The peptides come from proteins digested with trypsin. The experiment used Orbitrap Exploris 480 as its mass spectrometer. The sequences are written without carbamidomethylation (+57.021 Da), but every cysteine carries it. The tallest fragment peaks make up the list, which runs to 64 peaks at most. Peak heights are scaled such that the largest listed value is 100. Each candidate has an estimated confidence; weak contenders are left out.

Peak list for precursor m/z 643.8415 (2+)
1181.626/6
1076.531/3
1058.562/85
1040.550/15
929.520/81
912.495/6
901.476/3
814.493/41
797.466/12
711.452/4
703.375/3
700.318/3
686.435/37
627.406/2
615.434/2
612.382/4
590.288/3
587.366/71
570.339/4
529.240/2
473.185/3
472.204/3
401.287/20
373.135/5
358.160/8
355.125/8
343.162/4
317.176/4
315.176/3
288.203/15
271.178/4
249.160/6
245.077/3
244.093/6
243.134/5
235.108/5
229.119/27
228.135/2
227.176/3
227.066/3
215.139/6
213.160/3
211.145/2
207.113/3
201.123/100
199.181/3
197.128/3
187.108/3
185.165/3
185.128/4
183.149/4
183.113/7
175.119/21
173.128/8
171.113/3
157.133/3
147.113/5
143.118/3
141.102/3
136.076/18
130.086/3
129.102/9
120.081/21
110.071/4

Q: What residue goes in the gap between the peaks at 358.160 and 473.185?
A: The residue mass of aspartate (D) is 115.027, which matches the gap of 115.025.

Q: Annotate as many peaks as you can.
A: 175.119 y1 | 199.181 internal IL-CO | 201.123 a2 | 215.139 internal LE-CO | 227.066 internal ED-H2O | 227.176 internal IL | 228.135 internal QV | 229.119 b2 | 243.134 internal LE | 244.093 internal DQ | 245.077 internal ED | 271.178 y2-NH3 | 288.203 y2 | 343.162 internal DQV | 355.125 internal EDQ-H2O | 358.160 b3 | 373.135 internal EDQ | 401.287 y3 | 472.204 internal EDQV | 473.185 b4 | 529.240 internal DQVW | 570.339 y4-NH3 | 587.366 y4 | 686.435 y5 | 700.318 b6 | 797.466 y6-NH3 | 814.493 y6 | 912.495 y7-NH3 | 929.520 y7 | 1040.550 y8-H2O | 1058.562 y8

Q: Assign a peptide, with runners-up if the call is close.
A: DLEDQVWILR (0.99)

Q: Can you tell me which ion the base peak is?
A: That's a2 at m/z 201.123, in other words the first 2 residues (DL), charge 1+, minus CO.

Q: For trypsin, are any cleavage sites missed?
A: None were missed.

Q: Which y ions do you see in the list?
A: y1, y2, y3, y4, y5, y6, y7 and y8.

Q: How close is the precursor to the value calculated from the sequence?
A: The calculated value is m/z 643.8406, and the resulting error is +1.4 ppm.